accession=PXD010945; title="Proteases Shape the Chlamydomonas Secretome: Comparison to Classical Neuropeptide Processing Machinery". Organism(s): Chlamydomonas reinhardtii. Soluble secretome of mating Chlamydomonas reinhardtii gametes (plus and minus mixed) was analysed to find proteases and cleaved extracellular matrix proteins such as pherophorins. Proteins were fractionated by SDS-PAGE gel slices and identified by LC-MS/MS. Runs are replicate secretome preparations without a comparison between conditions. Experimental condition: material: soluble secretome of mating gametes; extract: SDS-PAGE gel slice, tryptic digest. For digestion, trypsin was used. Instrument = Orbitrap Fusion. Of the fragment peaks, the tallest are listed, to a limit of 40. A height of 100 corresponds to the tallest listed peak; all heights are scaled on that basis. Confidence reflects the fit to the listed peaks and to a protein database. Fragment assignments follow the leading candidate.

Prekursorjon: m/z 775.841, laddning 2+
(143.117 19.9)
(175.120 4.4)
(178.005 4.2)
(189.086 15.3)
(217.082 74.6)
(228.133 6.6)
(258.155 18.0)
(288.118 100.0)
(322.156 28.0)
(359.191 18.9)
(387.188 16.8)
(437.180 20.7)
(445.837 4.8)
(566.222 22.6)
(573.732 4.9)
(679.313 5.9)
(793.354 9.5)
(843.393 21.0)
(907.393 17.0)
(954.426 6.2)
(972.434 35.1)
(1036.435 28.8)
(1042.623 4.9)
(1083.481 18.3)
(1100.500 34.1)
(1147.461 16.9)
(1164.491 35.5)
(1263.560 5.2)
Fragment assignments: 175.120 y1, 189.086 a2, 217.082 b2, 228.133 VQ internal, 258.155 y2-CH4SO, 288.118 b3, 322.156 y2, 359.191 a4, 387.188 b4, 437.180 y3, 566.222 y4, 679.313 y5, 793.354 y6, 843.393 y7-CH4SO, 907.393 y7, 972.434 y8-CH4SO, 1036.435 y8, 1100.500 y9-CH4SO, 1147.461 y9-NH3, 1164.491 y9, 1263.560 y10
Putative peptide: SEAVQENNLEDM[Oxidation]R (very high)
Elemental formula: C60H99N19O27S
Intensity explained: 89%
Measured neutral mass: 1549.667 Da
Residues the ladder does not order: S1-E2